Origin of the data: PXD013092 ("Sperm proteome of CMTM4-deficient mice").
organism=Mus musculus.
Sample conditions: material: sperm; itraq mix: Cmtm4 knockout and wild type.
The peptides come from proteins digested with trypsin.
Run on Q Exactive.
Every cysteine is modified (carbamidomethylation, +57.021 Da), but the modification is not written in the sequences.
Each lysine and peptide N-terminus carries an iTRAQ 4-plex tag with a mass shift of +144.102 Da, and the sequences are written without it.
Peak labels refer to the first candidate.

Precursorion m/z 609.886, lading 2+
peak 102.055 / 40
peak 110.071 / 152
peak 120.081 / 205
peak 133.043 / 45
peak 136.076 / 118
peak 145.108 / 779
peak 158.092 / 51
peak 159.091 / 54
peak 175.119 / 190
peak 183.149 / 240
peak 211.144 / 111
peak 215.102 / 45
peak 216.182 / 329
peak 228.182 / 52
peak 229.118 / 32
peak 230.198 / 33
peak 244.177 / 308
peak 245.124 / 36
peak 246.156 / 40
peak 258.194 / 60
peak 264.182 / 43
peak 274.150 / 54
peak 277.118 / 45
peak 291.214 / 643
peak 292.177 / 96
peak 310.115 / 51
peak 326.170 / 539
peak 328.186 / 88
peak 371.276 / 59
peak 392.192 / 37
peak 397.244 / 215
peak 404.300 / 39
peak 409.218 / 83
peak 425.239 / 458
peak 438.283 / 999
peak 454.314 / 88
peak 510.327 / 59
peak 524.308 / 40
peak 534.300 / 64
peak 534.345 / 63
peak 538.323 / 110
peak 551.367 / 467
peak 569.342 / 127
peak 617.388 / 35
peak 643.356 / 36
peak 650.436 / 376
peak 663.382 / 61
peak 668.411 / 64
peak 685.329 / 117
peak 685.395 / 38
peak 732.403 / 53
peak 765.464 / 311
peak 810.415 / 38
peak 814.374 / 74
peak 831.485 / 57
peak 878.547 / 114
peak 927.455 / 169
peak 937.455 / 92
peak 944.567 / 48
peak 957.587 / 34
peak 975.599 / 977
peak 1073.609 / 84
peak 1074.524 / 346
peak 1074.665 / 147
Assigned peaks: y1 at 291.214; y2 at 438.283; y3 at 551.367; y4 at 650.436; y5 at 765.464; y6 at 878.547; y7 at 975.599; b1 at 244.177; b3 at 454.314; b4 at 569.342; b5 at 668.411; y3-NH3 at 534.345; y7-H2O at 957.587; a1 at 216.182; internal PL-CO at 183.149; internal PL at 211.144; internal DV at 215.102; internal LD at 229.118; internal PLD at 326.170; internal LDV at 328.186; internal PLDV at 425.239; internal PLDVI at 538.323; internal PLDVIF at 685.395; imm. F at 120.081; intact tag at 145.108
First choice: VPLDVIFK
Chance of being right: 99%
PTMs: only the fixed ones
Molecular formula: C54[13C]6H99N11[15N]2O13
Calculated mass: 1217.7627 Da
Matched intensity: 71%
Bond coverage: 7 of 7
From protein: Lysosome-associated membrane glycoprotein 2 (Lamp2, P17047)
Residues: 141-148